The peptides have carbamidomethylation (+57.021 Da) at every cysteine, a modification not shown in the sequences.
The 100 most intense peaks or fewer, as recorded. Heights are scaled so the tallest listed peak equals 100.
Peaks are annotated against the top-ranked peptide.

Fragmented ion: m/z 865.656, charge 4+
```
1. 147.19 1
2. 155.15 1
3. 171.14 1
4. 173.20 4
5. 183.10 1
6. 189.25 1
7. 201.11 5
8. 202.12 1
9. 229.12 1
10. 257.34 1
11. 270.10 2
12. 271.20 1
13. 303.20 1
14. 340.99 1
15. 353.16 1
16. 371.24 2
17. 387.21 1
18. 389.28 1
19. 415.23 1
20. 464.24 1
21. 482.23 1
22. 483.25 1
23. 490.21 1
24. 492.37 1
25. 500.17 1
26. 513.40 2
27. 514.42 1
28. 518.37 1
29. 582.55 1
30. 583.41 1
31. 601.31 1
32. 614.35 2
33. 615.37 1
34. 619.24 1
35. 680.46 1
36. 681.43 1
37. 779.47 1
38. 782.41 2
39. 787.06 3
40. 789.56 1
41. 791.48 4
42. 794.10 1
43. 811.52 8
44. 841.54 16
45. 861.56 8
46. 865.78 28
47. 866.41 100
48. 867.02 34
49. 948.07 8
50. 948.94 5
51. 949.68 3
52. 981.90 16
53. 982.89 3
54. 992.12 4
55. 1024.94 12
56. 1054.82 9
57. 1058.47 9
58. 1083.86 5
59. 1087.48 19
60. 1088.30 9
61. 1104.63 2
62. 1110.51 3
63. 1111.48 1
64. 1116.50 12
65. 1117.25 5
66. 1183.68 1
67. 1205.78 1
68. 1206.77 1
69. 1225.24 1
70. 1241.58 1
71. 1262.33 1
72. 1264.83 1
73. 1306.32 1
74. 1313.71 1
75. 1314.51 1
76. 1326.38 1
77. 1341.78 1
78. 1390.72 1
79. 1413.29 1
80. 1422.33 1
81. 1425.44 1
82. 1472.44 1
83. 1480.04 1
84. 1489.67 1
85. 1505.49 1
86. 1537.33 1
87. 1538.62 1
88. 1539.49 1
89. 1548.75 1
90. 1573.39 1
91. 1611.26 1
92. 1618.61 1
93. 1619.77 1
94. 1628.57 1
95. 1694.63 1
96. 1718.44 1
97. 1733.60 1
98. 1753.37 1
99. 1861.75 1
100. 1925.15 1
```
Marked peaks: 147.19 (y1 +K); 303.20 (y2 +R); 513.40 (y4 +PI); 257.34 (y4^2+); 680.46 (y5 +S[+79.9663]); 779.47 (y6 +V); 1313.71 (y23^2+); 948.07 (y25^3+ +SQ); 981.90 (y26^3+ +T); 1058.47 (y28^3+ +TE); 1087.48 (y29^3+ +S); 1116.50 (y30^3+ +S); 201.11 (b2 +LS); 389.28 (b4 +ST); 518.37 (b5 +E); 619.24 (b6 +T); 1390.72 (b26^2+); 582.55 (y5-98); 681.43 (y6-98); 492.37 (y10-98^2+); 1183.68 (y12-98); 992.12 (y27-98^3+); 1054.82 (y29-98^3+); 1083.86 (y30-98^3+); 183.10 (b2-18); 270.10 (b3-18); 371.24 (b4-18); 500.17 (b5-18); 601.31 (b6-18); 173.20 (a2); 841.54 (parent-98^4+); 861.56 (parent-18^4+); 514.42 (y4 isotope)
Possible sequences: {"LSSTETSQSQSSHEEFRQEVTGSSAVS[+79.9663]PIRK": 0.95}
Mods: phosphorylation on S27; Molecular formula: C139H228N43O58P; Intensity explained: 36%; Bond coverage: 12 of 30; Source protein: Connector enhancer of kinase suppressor of ras 2 (Cnksr2, Q80YA9); Residues: 730-760; Protein's organism: Mus musculus

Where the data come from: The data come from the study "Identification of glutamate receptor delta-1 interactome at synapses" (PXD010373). Organism(s): Mus musculus. Sample details: strain: Swiss; material: brain synaptic membrane fraction; time: postnatal day 15; extract: immunoprecipitation, on-bead tryptic digest. Cleavage enzyme: trypsin. The measurements used Orbitrap Fusion Lumos as the mass spectrometer and HCD for fragmentation. Expect fragment mass errors of up to 0.5 m/z.